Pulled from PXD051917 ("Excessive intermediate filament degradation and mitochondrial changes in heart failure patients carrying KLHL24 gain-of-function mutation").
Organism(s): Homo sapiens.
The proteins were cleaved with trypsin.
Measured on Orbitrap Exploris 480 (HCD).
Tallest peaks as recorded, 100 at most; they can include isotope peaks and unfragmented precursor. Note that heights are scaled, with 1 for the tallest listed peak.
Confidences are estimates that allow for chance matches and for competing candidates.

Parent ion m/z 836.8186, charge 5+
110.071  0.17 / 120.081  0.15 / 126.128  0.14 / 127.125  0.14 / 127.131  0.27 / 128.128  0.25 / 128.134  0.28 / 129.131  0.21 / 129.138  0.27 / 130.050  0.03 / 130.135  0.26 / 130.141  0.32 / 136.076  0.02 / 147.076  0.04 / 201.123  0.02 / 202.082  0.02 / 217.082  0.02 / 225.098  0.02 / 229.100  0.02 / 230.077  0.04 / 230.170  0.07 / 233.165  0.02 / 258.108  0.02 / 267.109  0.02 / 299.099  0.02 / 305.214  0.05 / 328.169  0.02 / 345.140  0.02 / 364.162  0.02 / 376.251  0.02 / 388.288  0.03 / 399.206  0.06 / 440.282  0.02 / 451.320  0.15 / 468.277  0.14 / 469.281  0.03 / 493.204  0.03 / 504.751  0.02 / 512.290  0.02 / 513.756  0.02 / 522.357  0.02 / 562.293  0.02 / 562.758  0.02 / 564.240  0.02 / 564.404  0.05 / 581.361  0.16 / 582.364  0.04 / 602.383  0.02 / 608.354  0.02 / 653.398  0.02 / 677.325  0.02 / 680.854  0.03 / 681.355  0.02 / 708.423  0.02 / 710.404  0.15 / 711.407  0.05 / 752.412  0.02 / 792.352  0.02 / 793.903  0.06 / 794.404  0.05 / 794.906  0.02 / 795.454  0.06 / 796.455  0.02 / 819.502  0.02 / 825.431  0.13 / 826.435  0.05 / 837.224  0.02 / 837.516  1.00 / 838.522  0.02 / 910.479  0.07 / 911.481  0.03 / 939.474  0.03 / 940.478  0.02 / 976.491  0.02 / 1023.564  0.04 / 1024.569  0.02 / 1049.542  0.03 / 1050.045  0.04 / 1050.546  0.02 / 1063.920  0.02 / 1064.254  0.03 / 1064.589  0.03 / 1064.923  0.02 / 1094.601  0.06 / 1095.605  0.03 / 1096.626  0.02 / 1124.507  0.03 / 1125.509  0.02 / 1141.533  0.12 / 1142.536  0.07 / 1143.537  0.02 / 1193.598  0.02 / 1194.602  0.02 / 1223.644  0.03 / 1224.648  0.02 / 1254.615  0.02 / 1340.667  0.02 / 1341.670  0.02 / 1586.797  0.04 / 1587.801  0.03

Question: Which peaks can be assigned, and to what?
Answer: immonium H 110.071; immonium F 120.081; tag reporter 126.128; tag reporter 127.125; tag reporter 127.131; tag reporter 128.128; tag reporter 128.134; tag reporter 129.131; tag reporter 129.138; tag reporter 130.135; tag reporter 130.141; immonium Y 136.076; y1 147.076; int LS 201.123; int NS 202.082; int SE 217.082; int SH 225.098; int PM 229.100; int DN 230.077; y2-H2O 258.108; int EH 267.109; tag ion 305.214; int PMV 328.169; int SEQ 345.140; int PEH 364.162; int PMVA 399.206; a1 440.282; b1 468.277; b1 isotope 469.281; int PEHE 493.204; y6(2+) 512.290; int PEHEA 564.240; b2 581.361; b2 isotope 582.364; int PEHEAL 677.325; y9(2+) 680.854; y9(2+) isotope 681.355; y3 708.423; b3 710.404; b3 isotope 711.407; y11(2+) 793.903; y11(2+) isotope 794.404; y11(2+) 2nd isotope 794.906; y4 795.454; y4 isotope 796.455; b4 825.431; b4 isotope 826.435; y5 910.479; a5 911.481; b5 939.474; b5 isotope 940.478; y6 1023.564; y6 isotope 1024.569; y16(2+) 1049.542; y16(2+) isotope 1050.045; y16(2+) 2nd isotope 1050.546; y7 1094.601; y7 isotope 1095.605; b7-NH3 1124.507; b7-NH3 isotope 1125.509; b7 1141.533; b7 isotope 1142.536; b7 2nd isotope 1143.537; y8 1223.644; y8 isotope 1224.648; b8 1254.615; y11 1586.797; y11 isotope 1587.801

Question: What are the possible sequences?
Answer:
1) (+304.21)-YLEDNSDLFSEQLSHPMVAIPEHEALDSK(+304.21)EQ, probability 99%

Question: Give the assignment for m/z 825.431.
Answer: You are looking at b4 at m/z 825.431, which corresponds to the first 4 residues (YLED), charge 1+.

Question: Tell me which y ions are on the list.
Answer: y1, y3, y4, y5, y6, y7, y8, y9, y11 and y16.